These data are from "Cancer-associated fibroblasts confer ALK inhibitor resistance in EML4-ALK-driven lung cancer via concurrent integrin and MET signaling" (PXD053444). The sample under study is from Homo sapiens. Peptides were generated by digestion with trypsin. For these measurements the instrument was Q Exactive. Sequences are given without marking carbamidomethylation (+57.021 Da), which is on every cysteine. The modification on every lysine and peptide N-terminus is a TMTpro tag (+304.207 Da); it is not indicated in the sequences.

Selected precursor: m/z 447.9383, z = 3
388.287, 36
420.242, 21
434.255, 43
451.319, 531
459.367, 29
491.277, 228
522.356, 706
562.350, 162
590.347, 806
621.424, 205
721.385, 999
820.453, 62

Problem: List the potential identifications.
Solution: EGVMVAK, secure

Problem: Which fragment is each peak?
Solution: 434.255 = b1, 451.319 = y1, 491.277 = b2, 522.356 = y2, 562.350 = a3, 590.347 = b3, 621.424 = y3, 721.385 = b4, 820.453 = b5